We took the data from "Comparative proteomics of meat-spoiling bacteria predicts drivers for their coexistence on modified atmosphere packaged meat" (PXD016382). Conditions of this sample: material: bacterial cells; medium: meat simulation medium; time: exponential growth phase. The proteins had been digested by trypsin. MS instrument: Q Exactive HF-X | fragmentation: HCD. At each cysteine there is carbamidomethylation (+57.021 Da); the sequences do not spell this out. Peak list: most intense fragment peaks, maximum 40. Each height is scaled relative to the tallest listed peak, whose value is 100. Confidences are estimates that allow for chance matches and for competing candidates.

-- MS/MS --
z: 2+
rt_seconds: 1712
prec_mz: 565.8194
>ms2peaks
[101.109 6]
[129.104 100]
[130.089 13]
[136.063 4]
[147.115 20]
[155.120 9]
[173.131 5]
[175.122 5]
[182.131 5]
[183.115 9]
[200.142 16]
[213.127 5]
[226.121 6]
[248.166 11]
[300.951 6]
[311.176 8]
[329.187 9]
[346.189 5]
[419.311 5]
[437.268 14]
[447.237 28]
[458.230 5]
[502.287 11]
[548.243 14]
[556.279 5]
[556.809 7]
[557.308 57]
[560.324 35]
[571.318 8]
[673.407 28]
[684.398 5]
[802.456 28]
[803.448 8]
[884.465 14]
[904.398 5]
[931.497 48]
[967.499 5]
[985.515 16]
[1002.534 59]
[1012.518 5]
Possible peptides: {"KAEELITNGR": "99%"}
Molecular formula: C47H83N15O17 | Calculated mass: 1129.6091 Da | Share of listed intensity explained: 59% | Bonds covered: 8 of 9 | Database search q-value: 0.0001 | Source protein: Pseudouridine synthase (rluB, A0A1D2LJ05) | Protein positions: 18-27 | Species: Brochothrix thermosphacta | Order not shown by the fragments: N8-G9
Peaks accounted for:
175.122	y1
346.189	y3
447.237	y4
560.324	y5
673.407	y6
802.456	y7
931.497	y8
1002.534	y9
200.142	b2
329.187	b3
458.230	b4
571.318	b5
684.398	b6
985.515	y9-NH3
182.131	b2-H2O
183.115	b2-NH3
311.176	b3-H2O
101.109	a1
556.809	parent-H2O^2
557.308	parent-NH3^2